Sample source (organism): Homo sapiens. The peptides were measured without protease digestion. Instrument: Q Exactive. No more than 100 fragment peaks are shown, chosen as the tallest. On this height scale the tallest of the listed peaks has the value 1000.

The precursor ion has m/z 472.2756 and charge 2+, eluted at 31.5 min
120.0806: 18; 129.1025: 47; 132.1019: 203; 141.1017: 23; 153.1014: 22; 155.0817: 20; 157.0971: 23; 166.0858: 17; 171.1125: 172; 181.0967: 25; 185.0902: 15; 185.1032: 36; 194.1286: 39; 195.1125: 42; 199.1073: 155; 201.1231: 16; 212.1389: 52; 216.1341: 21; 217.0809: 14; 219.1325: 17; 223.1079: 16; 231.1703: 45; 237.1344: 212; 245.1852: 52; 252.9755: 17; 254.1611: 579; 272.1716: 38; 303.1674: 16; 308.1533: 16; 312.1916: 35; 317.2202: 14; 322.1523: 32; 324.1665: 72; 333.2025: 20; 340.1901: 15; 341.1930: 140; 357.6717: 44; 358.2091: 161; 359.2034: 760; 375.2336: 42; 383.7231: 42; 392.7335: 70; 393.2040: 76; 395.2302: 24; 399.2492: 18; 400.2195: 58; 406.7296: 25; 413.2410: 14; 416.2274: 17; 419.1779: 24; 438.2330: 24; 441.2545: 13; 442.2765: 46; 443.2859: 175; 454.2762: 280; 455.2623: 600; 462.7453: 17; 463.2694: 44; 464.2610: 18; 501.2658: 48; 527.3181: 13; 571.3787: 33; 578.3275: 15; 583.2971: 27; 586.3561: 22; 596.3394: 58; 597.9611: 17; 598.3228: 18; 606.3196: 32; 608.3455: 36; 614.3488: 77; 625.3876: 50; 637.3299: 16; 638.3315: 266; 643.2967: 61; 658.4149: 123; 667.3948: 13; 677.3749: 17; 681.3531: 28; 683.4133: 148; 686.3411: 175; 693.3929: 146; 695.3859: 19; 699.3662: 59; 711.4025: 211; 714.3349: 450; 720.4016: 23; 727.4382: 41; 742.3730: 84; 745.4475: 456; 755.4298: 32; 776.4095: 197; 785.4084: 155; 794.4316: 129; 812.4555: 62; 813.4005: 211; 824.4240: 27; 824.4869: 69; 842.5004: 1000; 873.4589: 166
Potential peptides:
  TPSSKPTLL, 0.99
Mods: none
Theoretical neutral mass: 942.5386 Da
Mass error: -2.1 ppm
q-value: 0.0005
From protein: Microtubule-associated protein 4 (MAP4, P27816)
Protein positions: 76-84
Species: Homo sapiens
Measured neutral mass: 942.537 Da
Fragment matches: 842.5004 is y8; 745.4475 is y7; 132.1019 is y1; 443.2859 is y4; 171.1125 is a2; 199.1073 is b2; 794.4316 is b8-H2O; 658.4149 is y6; 824.4869 is y8-H2O; 812.4555 is b8; 699.3662 is b7; 400.2195 is internal PSSK; 245.1852 is y2; 501.2658 is b5; 463.2694 is precursor-H2O²⁺; 727.4382 is y7-H2O; 312.1916 is internal PTL; 571.3787 is y5; 681.3531 is b7-H2O; 181.0967 is b2-H2O; 406.7296 is b8²⁺; 598.3228 is b6; 303.1674 is internal SSK; 413.2410 is y8-NH3²⁺
Further peaks fit a co-eluting peptide: APSRNGMVL, 2+, precursor 472.75. Ions: 231.1703 is y2; 583.2971 is b6; 714.3349 is b7; 776.4095 is y7; 813.4005 is b8; 873.4589 is y8